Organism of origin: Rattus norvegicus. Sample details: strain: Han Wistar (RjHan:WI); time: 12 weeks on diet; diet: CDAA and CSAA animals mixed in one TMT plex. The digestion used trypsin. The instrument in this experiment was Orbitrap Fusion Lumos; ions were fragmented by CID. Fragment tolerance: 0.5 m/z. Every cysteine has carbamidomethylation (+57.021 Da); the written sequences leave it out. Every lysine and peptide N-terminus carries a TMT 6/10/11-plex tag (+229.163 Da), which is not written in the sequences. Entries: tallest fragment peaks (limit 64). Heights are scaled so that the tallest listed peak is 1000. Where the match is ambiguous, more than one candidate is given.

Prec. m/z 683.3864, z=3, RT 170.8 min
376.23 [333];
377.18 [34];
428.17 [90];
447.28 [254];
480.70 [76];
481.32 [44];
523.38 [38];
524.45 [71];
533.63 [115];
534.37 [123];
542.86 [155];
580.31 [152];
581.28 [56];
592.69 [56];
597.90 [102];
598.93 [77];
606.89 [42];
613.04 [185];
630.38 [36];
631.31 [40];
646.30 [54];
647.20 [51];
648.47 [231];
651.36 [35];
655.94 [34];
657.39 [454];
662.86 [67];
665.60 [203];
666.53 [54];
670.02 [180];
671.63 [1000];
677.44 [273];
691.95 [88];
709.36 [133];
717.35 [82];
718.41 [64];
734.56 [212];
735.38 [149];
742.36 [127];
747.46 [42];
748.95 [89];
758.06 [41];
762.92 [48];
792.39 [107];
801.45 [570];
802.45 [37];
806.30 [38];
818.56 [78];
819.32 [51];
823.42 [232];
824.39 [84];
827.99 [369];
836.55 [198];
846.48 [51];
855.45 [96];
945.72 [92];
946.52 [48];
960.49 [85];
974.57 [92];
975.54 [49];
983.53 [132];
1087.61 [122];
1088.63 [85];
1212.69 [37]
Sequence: AIWAALQTQTSNSAK (near certain)
Modifications: only the fixed ones; Monoisotopic mass: 2047.1468 Da; Explained intensity: 58%; Order not shown by the fragments: A1-A4, S11-N12
Annotated peaks: b_4 = 671.63, b_13++ = 801.45, b_10++ = 657.39, b_14-H2O++ = 827.99, y_1 = 376.23, precursor-H2O+++ = 677.44, y_2 = 447.28, y_4 or b_10-H2O++ = 648.47, y_6 = 836.55, b_8++ = 542.86, b_7 = 983.53, b_5 = 742.36, y_3 = 534.37, b_13-H2O++ = 792.39, b_6 = 855.45, b_12-H2O++ = 748.95, b_11-H2O++ = 691.95, y_5-H2O = 717.35, b_9++ = 606.89, b_12++ = 758.06, y_4-NH3 = 631.31, b_9 = 1212.69, y_4-H2O = 630.38, y_1 iso1 = 377.18